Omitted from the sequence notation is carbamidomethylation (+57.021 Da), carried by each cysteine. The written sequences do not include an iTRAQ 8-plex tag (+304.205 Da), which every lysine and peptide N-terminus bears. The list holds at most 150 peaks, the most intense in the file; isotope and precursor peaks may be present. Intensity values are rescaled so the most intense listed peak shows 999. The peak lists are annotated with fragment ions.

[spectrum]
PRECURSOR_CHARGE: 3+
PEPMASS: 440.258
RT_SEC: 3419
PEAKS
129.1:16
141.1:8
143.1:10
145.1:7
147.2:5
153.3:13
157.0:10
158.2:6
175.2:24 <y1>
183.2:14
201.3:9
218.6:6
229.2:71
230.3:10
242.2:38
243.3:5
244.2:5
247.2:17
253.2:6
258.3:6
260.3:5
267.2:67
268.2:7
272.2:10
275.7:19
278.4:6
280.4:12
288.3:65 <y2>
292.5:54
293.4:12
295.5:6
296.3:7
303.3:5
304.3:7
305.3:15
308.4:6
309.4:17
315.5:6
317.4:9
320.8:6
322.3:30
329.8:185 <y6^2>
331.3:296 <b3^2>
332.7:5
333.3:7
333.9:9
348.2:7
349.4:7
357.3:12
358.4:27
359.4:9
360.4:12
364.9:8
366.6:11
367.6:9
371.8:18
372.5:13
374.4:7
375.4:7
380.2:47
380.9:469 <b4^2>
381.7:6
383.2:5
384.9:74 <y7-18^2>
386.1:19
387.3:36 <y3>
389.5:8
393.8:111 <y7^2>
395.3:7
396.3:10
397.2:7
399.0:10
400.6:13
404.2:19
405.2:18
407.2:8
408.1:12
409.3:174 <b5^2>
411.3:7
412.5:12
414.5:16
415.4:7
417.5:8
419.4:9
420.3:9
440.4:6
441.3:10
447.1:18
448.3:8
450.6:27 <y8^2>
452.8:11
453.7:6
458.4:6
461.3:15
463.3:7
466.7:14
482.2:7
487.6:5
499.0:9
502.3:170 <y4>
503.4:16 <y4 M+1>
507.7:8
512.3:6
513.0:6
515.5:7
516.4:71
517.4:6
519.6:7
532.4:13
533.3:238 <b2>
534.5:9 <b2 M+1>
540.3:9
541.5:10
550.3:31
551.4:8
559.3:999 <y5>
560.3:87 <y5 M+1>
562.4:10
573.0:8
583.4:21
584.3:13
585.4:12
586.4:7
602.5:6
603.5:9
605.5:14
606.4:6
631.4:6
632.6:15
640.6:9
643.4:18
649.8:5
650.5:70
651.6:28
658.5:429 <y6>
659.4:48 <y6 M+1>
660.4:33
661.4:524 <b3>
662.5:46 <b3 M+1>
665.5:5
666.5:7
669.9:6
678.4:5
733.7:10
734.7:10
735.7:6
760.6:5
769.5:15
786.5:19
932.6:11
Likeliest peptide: DIQVGDVIR - very high, 99%
Modified residues: only the fixed ones
Theoretical neutral mass: 1317.7559 Da
Bond coverage: 8 of 8

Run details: The specimen is from Rattus rattus. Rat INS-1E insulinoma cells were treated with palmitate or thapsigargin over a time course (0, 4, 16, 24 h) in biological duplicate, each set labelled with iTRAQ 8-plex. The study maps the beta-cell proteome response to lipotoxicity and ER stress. Conditions of this sample: material: INS-1E insulinoma cells; strain: INS-1E. The enzyme used for digestion was trypsin. Instrument = LTQ Orbitrap Velos; fragmentation = CID. Fragment masses are of low resolution, good to about 0.5 m/z.